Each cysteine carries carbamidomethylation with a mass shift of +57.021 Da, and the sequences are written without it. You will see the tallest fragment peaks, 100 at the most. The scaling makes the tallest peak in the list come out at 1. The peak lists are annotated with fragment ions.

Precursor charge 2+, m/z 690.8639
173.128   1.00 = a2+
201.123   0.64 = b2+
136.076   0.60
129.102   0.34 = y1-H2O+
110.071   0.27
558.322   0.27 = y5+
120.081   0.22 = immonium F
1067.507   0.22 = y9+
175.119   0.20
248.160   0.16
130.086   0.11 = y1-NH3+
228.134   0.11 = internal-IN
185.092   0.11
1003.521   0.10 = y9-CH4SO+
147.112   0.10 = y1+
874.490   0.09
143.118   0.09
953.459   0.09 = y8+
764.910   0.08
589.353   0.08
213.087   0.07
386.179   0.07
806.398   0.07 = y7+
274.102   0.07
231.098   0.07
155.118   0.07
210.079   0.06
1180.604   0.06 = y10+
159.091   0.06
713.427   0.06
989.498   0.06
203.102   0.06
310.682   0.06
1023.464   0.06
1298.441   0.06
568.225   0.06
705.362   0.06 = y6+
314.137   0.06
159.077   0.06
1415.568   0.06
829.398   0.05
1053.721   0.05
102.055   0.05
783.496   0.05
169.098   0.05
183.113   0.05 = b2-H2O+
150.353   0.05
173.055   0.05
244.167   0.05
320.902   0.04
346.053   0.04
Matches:
#1 TVINFTM[Oxidation]PNTVK - 0.98
Modifications: oxidation on M7; From protein: Probable ATP-dependent RNA helicase DDX27 (Ddx27, Q921N6); Location: 500-511; Taxon: Mus musculus; Measured neutral mass: 1379.713 Da

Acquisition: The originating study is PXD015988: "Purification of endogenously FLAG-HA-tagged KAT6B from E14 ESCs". The sample derives from Mus musculus. Recorded for this sample: strain: E14 embryonic stem cells; material: nuclear extract; genotype: endogenous N-terminal FLAG-HA-tagged Kat6b; treatment: FLAG affinity purification, bait KAT6B; extract: anti-FLAG pull-down eluate, in-gel trypsin digest. Proteins were cut into peptides with trypsin. Fragmentation was carried out by HCD, with Orbitrap Fusion Lumos as the instrument.